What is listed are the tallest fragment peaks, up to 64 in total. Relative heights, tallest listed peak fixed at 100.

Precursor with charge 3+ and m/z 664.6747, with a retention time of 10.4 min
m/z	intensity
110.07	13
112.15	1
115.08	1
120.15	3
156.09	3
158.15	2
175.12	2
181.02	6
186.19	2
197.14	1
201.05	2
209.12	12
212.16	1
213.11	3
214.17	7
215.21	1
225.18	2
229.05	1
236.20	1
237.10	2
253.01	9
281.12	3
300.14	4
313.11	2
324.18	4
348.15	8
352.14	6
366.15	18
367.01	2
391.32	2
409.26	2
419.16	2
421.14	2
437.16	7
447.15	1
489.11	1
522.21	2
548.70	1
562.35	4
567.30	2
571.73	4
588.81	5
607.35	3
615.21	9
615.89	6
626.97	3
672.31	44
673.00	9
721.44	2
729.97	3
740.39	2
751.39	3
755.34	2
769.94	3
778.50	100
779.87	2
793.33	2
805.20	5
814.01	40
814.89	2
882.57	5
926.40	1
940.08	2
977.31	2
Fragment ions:
110.07 immonium H
120.15 immonium F
158.15 y1-NH3
175.12 y1
214.17 y2-H2O
348.15 b3-H2O
366.15 b3
367.01 b3 isotope
437.16 b4
567.30 y9²⁺
615.89 y10²⁺
672.31 y11²⁺
729.97 y12²⁺
751.39 y6
778.50 y13²⁺
814.01 y14²⁺
882.57 y15²⁺
940.08 y16²⁺
Top candidate: IDHAPDLPRPEVC[+57.0215]FIGR
Confidence: 0.99
Elemental formula: C88H138N26O25S
Monoisotopic mass: 1991.0047 Da
Precursor mass error: -1.2 ppm
Explained intensity: 66%
Precursor neutral mass: 1991.002 Da
Residues whose order the peaks leave open: R9-E11, V12-G16

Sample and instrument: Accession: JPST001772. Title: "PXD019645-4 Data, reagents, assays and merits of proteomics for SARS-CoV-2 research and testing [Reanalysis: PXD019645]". Enzyme: trypsin. Recorded on Orbitrap Fusion Lumos. Fragments were measured at unit resolution, so match them within 0.5 m/z.